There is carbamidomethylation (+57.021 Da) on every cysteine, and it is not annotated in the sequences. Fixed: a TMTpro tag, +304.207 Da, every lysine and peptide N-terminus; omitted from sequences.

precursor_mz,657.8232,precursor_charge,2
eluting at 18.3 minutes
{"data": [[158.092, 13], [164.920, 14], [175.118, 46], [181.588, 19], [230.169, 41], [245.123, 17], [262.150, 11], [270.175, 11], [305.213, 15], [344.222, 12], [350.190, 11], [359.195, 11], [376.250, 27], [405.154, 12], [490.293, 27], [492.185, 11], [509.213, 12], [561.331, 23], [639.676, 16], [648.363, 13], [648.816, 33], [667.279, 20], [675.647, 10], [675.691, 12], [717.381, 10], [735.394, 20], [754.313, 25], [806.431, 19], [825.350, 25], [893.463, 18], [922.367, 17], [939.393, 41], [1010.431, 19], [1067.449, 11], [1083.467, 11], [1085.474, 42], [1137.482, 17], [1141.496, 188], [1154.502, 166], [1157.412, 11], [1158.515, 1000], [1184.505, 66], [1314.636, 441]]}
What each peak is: 175.118 is y1 +R, 262.150 is y2 +S, 509.213 is y4 +SC, 667.279 is y6 +SA, 754.313 is y7 +S, 825.350 is y8 +A, 939.393 is y9 +N, 376.250 is b1 +A, 490.293 is b2 +N, 561.331 is b3 +A, 648.363 is b4 +S, 735.394 is b5 +S, 806.431 is b6 +A, 893.463 is b7 +S, 158.092 is y1-NH3, 245.123 is y2-NH3, 405.154 is y3-NH3, 492.185 is y4-NH3, 922.367 is y9-NH3, 717.381 is b5-H2O, 648.816 is precursor-H2O(2+), 1314.636 is precursor, 305.213 is intact tag
Sequences that fit: {"ANASSASCSR": "99%"}
Modifications: only the fixed ones
Molecular formula: C44[13C]7H88N16[15N]2O20S
Monoisotopic mass: 1313.6319 Da
Precursor mass error: -0.0 ppm
Matched intensity: 35%
Bond coverage: 9 of 9
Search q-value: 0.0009
Source protein: Cytoskeleton-associated protein 4 (Ckap4, Q8BMK4)
Position in protein: 72-81
Protein's organism: Mus musculus

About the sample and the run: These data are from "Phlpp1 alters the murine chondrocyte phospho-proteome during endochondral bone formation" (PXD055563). The biological source of the sample is Mus musculus. Experimental condition: material: chondrocytes; extract: total protein (unenriched); fraction: 05. Proteolysis was carried out with trypsin. The mass spectrometer was Orbitrap Fusion Lumos.